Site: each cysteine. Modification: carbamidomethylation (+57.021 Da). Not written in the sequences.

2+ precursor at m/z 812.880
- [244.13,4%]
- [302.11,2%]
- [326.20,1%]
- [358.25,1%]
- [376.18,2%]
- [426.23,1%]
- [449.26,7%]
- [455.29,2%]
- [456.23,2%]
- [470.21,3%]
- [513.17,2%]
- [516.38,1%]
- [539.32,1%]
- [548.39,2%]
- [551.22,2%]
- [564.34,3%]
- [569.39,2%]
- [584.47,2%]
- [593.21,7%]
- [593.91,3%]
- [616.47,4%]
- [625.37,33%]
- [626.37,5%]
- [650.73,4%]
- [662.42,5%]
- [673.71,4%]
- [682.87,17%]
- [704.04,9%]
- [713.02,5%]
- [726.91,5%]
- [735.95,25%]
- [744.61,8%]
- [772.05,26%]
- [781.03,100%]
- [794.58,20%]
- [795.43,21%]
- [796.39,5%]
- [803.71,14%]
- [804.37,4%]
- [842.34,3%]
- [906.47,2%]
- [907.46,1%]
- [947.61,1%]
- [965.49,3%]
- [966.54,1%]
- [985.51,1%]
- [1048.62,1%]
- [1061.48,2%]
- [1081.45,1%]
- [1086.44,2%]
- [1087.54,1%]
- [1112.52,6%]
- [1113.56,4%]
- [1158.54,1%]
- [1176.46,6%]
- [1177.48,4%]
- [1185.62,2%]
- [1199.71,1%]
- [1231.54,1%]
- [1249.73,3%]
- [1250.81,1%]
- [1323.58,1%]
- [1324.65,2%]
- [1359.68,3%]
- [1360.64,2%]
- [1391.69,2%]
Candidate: YPDHM(ox)K(+8)QHDFFK(+8), probability 0.99
Modified residues: oxidation on M5, a heavy SILAC label on K6 and a heavy SILAC label on K12
Calculated mass: 1623.7475 Da
Intensity explained: 32%
Bond coverage: 8 of 11
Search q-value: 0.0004
Organism: Aequorea victoria
Order not shown by the fragments: Y1-P2, K6-H8
Explained peaks:
b3	376.18
y3	449.26
y4	564.34
y9-H2O 2+	616.47
y9 2+	625.37
b10 2+	662.42
y10 2+	682.87
b11 2+	735.95
prec-H2O 2+	803.71
y7	965.49
y7 isotope	966.54
y8	1112.52
y8 isotope	1113.56
b9	1176.46
b9 isotope	1177.48
y9	1249.73
y9 isotope	1250.81

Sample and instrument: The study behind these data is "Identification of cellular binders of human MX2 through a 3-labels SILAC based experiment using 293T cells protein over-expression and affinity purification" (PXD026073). Material from Homo sapiens was analysed. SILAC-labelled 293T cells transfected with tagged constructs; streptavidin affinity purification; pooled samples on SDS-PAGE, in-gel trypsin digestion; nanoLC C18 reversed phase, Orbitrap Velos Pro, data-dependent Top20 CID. Conditions of this sample: strain: 293T; material: cell lysate; extract: streptavidin affinity purification. The proteins underwent trypsin digestion. Which instrument? LTQ Orbitrap Velos. Fragments were measured at unit resolution, so match them within 0.5 m/z.